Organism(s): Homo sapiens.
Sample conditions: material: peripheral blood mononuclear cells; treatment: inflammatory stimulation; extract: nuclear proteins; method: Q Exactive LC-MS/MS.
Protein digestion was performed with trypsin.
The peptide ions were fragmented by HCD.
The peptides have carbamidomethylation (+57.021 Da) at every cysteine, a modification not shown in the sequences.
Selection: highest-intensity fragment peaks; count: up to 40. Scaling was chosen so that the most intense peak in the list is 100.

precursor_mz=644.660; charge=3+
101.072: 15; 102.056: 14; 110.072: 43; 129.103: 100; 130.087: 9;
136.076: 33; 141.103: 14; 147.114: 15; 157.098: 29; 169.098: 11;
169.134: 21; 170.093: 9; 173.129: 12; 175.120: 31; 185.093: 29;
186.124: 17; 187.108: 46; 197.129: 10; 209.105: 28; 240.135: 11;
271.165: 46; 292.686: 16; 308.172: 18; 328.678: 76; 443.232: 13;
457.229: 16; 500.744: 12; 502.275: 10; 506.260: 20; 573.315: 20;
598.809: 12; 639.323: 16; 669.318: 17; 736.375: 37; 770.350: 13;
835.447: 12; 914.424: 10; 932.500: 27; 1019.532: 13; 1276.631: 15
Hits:
1. RRLDDQESPVYAAQQR [high, 99%]
Chemical formula: C80H130N28O28; Share of listed intensity explained: 54%; Bonds covered: 9 of 15
Peak assignments: y1 +R (175.120), y4 +AQQ (502.275), y5 +A (573.315), y6 +Y (736.375), y7 +V (835.447), y8 +P (932.500), y9 +S (1019.532), y11 +QE (1276.631), b4^2 (271.165), b5^2 +D (328.678), b7^2 +QE (457.229), b8^2 +S (500.744), b10^2 +PV (598.809), b5-NH3 (639.323), internal-SP-CO (157.098), internal-PV-CO (169.134), internal-SP (185.093), internal-PV (197.129), immonium Q (101.072), immonium E (102.056), immonium Y (136.076)